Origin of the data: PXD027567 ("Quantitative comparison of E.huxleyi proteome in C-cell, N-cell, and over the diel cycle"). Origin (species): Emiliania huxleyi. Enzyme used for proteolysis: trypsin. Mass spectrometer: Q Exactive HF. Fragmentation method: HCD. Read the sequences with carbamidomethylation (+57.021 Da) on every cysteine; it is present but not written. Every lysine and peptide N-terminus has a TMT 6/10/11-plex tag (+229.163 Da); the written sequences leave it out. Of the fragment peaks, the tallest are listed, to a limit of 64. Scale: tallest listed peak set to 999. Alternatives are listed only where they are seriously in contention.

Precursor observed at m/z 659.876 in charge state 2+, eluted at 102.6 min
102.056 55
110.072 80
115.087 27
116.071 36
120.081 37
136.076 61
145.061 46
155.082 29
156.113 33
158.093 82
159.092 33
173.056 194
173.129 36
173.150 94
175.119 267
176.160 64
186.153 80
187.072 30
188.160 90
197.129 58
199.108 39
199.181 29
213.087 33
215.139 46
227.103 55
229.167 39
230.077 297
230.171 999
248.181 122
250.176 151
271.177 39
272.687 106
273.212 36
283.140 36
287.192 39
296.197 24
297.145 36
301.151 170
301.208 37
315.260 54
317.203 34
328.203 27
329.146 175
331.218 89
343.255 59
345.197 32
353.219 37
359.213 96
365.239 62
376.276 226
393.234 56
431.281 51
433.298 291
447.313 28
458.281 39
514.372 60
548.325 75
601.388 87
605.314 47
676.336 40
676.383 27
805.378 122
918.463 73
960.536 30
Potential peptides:
- ETSEELLLR (0.99)
Modified residues: only the fixed ones
Formula: C54[13C]4H100N13[15N]O20
Calculated monoisotopic mass: 1317.7343 Da
Bond coverage: 5 of 8
Protein: NAD(P)-binding domain-containing protein (EMIHUDRAFT_436097, R1EFF9)
Residues: 537-545
Taxon: Emiliania huxleyi
Precursor neutral mass: 1317.737 Da
Stretches of unproven order: T2-E4
Assigned peaks:
102.056 55 imm E
110.072 80 none
115.087 27 none
116.071 36 none
120.081 37 none
136.076 61 none
145.061 46 none
155.082 29 none
156.113 33 none
158.093 82 y1-NH3
159.092 33 none
173.056 194 none
173.129 36 none
173.150 94 none
175.119 267 y1
176.160 64 none
186.153 80 none
187.072 30 none
188.160 90 none
197.129 58 none
199.108 39 none
199.181 29 none
213.087 33 none
215.139 46 none
227.103 55 none
229.167 39 none
230.077 297 none
230.171 999 tag ion
248.181 122 none
250.176 151 none
271.177 39 y2-NH3
272.687 106 none
273.212 36 none
283.140 36 none
287.192 39 none
296.197 24 none
297.145 36 none
301.151 170 none
301.208 37 none
315.260 54 none
317.203 34 none
328.203 27 none
329.146 175 none
331.218 89 a1
343.255 59 none
345.197 32 none
353.219 37 none
359.213 96 b1
365.239 62 none
376.276 226 none
393.234 56 none
431.281 51 none
433.298 291 none
447.313 28 none
458.281 39 none
514.372 60 y4
548.325 75 none
601.388 87 none
605.314 47 none
676.336 40 b4
676.383 27 none
805.378 122 b5
918.463 73 b6
960.536 30 y8